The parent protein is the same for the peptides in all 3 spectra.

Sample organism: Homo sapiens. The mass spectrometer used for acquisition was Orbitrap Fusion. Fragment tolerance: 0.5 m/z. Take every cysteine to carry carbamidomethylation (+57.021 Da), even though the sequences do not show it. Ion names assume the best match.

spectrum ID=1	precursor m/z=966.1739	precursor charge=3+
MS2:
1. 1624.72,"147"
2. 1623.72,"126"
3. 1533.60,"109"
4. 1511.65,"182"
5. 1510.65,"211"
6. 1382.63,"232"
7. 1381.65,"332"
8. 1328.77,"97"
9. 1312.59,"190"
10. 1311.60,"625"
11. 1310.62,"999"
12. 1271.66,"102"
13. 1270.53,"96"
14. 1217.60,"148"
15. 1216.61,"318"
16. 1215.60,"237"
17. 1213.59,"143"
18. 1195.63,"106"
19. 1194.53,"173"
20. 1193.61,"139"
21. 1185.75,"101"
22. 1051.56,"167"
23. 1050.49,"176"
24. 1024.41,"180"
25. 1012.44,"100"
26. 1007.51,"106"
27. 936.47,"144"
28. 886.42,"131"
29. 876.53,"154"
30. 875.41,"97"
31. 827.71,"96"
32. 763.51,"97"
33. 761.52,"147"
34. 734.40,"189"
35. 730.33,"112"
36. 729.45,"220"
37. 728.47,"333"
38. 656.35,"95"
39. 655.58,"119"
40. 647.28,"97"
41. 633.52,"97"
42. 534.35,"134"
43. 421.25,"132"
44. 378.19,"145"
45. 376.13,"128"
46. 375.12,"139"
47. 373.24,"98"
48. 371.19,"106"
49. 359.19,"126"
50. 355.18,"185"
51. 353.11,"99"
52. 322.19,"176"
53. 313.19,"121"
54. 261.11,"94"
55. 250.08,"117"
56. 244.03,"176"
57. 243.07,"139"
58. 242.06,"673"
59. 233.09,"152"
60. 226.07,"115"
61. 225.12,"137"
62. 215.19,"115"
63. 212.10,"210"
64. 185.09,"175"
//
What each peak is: 185.09 [y1], 322.19 [y2], 421.25 [y3], 534.35 [y4], 734.40 [y6], 936.47 [y8], 1050.49 [y9], 1213.59 [y10], 1310.62 [y11], 1381.65 [y12], 1510.65 [y13], 1623.72 [y14], 876.53 [y15++], 1271.66 [y22++], 242.06 [b2], 355.18 [b3], 1024.41 [b18++], 225.12 [b2-NH3], 886.42 [b8-H2O], 1311.60 [y11 M+1], 1382.63 [y12 M+1], 1511.65 [y13 M+1], 1624.72 [y14 M+1]
Top candidate: IQLTFEATLQQLEAPYNSDTVLVHR[+10.0083]
Conf.: 99%
Other contenders: n/a

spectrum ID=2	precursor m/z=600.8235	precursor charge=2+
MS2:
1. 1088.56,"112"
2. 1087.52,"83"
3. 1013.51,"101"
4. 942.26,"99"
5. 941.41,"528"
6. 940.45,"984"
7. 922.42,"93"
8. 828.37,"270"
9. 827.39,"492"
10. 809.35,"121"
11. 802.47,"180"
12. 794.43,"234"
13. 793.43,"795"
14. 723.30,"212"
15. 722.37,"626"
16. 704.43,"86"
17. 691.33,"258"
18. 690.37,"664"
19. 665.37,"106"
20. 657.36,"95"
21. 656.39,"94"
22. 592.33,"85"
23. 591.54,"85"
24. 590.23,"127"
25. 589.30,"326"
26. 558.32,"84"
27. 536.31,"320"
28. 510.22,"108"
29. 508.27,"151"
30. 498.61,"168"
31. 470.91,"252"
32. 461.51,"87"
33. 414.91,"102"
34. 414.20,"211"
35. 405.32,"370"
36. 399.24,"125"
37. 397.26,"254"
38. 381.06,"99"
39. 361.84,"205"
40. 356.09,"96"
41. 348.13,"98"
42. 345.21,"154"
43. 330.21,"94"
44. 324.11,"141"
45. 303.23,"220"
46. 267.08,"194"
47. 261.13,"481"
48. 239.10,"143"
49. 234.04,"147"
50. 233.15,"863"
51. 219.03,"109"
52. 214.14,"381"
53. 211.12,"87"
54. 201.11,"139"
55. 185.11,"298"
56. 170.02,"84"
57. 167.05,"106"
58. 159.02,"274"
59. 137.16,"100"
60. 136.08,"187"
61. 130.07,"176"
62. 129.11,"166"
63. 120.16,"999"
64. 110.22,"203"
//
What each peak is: 185.11 [y1], 399.24 [y3], 722.37 [y6], 361.84 [y6++], 793.43 [y7], 397.26 [y7++], 940.45 [y8], 470.91 [y8++], 1087.52 [y9], 261.13 [b2], 802.47 [b7], 167.05 [y1-H2O], 922.42 [y8-H2O], 233.15 [a2], 508.27 [a5], 536.31 [y4 or b5], 665.37 [y5 or b6], 120.16 [F immonium], 723.30 [y6 M+1], 794.43 [y7 M+1], 941.41 [y8 M+1]
Top candidate: LFFAGEHTIR[+10.0083]
Conf.: 99%
Other contenders: n/a

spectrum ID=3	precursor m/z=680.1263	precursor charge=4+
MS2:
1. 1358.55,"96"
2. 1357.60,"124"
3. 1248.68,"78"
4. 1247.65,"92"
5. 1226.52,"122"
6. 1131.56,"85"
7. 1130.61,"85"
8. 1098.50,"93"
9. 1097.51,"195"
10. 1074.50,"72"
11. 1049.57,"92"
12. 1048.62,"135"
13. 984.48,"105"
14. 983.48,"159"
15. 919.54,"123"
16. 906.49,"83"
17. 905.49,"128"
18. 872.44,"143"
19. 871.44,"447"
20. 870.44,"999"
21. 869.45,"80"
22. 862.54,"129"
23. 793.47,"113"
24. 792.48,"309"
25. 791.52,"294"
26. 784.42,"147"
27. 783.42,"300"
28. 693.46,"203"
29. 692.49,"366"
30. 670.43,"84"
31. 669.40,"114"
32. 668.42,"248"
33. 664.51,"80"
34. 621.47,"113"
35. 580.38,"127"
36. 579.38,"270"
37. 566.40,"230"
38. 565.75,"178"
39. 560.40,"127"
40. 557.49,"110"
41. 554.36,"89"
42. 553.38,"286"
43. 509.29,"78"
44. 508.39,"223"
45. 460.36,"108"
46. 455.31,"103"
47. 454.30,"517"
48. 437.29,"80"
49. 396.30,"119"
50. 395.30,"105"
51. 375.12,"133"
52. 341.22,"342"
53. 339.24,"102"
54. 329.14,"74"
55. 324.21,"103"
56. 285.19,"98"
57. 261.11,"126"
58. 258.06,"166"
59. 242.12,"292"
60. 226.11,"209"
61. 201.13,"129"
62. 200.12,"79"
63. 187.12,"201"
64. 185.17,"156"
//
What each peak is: 185.17 [y1], 242.12 [y2], 341.22 [y3], 454.30 [y4], 553.38 [y5], 668.42 [y6], 783.42 [y7], 870.44 [y8], 983.48 [y9], 1097.51 [y10], 1226.52 [y11], 1357.60 [y12], 395.30 [b4], 508.39 [b5], 579.38 [b6], 692.49 [b7], 791.52 [b8], 862.54 [b9], 1048.62 [b11], 1247.65 [b14], 324.21 [y3-NH3], 437.29 [y4-NH3], 664.51 [a7], 919.54 [b10 or y18-H2O++], 455.31 [y4 M+1], 509.29 [b5 M+1], 554.36 [y5 M+1], 580.38 [b6 M+1], 669.40 [y6 M+1], 693.46 [b7 M+1], 784.42 [y7 M+1], 871.44 [y8 M+1], 984.48 [y9 M+1], 1049.57 [b11 M+1], 1098.50 [y10 M+1], 1248.68 [b14 M+1], 1358.55 [y12 M+1]
Top candidate: APILLALVAGEAAGIMENISDDVIVGR[+10.0083]
Conf.: 99%
Other contenders: n/a

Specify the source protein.
Lysine-specific histone demethylase 1A (KDM1A, O60341).

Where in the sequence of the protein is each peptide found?
IQLTFEATLQQLEAPYNSDTVLVHR (227-251), APILLALVAGEAAGIMENISDDVIVGR (700-726), LFFAGEHTIR (796-805).

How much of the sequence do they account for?
Coverage by residue: 62 of 852 (7%).